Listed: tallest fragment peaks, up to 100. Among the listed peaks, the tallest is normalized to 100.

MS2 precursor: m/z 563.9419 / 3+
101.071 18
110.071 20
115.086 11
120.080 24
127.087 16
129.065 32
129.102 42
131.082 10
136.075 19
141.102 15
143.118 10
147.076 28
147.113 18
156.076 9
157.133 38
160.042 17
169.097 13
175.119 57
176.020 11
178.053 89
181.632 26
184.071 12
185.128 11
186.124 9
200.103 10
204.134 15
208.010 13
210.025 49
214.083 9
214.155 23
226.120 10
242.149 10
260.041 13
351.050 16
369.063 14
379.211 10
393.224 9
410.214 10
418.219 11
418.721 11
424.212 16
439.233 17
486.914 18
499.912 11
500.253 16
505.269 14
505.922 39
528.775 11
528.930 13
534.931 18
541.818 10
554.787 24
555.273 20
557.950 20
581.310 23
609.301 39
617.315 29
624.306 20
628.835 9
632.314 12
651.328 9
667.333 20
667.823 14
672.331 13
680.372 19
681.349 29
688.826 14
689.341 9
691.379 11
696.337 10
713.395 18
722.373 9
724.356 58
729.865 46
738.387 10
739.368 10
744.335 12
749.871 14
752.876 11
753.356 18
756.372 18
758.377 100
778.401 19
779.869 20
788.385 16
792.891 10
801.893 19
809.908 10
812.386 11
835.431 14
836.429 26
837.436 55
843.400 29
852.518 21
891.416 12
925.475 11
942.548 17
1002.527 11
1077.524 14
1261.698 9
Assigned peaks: 101.071: Q immonium, 110.071: H immonium, 120.080: F immonium, 147.076: a2, 175.119: y1, 214.083: b3-H2O, 393.224: y3, 424.212: b8(2+), 486.914: y12(3+), 505.922: y13(3+), 534.931: y14(3+), 609.301: y5, 617.315: y10(2+), 672.331: y11-H2O(2+), 681.349: y11(2+), 729.865: y12(2+), 749.871: y13-NH3(2+), 756.372: y6, 758.377: y13(2+), 792.891: y14-H2O(2+), 801.893: y14(2+), 843.400: y7, 1077.524: y9
Rank 1: SSGPQRPHSFSEAFR
Conf.: firm
Calculated mass: 1688.8019 Da | Bond coverage: 11 of 14 | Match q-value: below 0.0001 | Protein's organism: Mus musculus | Observed mass: 1688.804 Da | Order taken from the database: P7-H8, S11-E12, A13-F14

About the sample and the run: The biological material was derived from Mus musculus. Recorded for this sample: material: keratinocytes; genotype: Cre-inducible TurboID-MAP3K1 transgenic. The proteins underwent trypsin digestion. Setup: Orbitrap Eclipse, HCD.